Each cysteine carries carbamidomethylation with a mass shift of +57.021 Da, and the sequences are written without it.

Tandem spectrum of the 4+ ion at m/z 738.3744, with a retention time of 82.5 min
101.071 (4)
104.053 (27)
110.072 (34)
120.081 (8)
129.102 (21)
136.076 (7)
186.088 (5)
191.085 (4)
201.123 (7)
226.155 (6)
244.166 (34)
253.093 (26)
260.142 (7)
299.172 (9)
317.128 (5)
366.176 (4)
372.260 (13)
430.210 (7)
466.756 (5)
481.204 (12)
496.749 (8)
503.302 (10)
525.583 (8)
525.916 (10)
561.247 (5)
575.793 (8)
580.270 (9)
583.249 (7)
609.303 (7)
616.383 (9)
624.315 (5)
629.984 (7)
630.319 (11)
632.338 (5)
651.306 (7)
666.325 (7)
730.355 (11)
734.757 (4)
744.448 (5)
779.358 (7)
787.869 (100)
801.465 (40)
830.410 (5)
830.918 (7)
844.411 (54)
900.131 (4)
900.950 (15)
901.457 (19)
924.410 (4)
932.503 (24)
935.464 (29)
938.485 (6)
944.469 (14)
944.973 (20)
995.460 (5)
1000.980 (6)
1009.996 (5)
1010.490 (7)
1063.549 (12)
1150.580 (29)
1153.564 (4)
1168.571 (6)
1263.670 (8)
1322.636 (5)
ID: HDLDVANARPQGGQDILSMMGQLMKPK
P(correct): 0.99
Chemical formula: C124H208N38O39S3; Calculated monoisotopic mass: 2949.4623 Da; Error: +2.1 ppm; Matched intensity: 93%; Protein match: RuvB-like 1 (RUVBL1, Q9Y265); Protein's organism: Homo sapiens; Precursor neutral mass: 2949.468 Da; Order not shown by the fragments: N7-R9, P10-Q11
Matched peaks: 787.869 -> b15(2+), 844.411 -> b16(2+), 801.465 -> y7, 244.166 -> y2, 110.072 -> imm. H, 935.464 -> b26(3+), 1150.580 -> y10, 104.053 -> imm. M, 253.093 -> b2, 932.503 -> y8, 129.102 -> y1-H2O, 944.973 -> b18(2+) isotope, 901.457 -> b17(2+) isotope, 900.950 -> b17(2+), 944.469 -> b18(2+), 372.260 -> y3, 1063.549 -> y9, 481.204 -> b4, 630.319 -> b18(3+) isotope, 730.355 -> b14(2+), 503.302 -> y4, 525.916 -> b15(3+) isotope, 616.383 -> y5, 580.270 -> b5, 299.172 -> int. GQL, 1263.670 -> y11, 496.749 -> b9(2+), 525.583 -> b15(3+), 575.793 -> y10(2+), 1010.490 -> b19(2+) isotope, 609.303 -> b11(2+), 651.306 -> b6, 583.249 -> int. PQGGQD, 260.142 -> int. MK, 629.984 -> b18(3+), 430.210 -> int. MGQL, 201.123 -> int. LS, 830.918 -> y15-NH3(2+) isotope, 779.358 -> b15-NH3(2+), 666.325 -> b13(2+), 938.485 -> y26(3+), 1000.980 -> b19-H2O(2+), 226.155 -> y2-H2O, 466.756 -> y8(2+), 1009.996 -> b19(2+), 830.410 -> y15-NH3(2+), 186.088 -> int. AN, 317.128 -> int. MGQ, 744.448 -> y6, 632.338 -> y11(2+), 366.176 -> b3, 101.071 -> imm. Q, 900.131 -> y25(3+)

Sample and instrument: The sample under study is from Homo sapiens. Conditions of this sample: extract: whole proteome; method: triplex SILAC (light/medium/heavy), basic reversed-phase fractionation, Q Exactive; silac mix: light DMSO, medium lenalidomide 1 uM, heavy lenalidomide 10 uM; fraction: 09. Precursor fragmentation: HCD.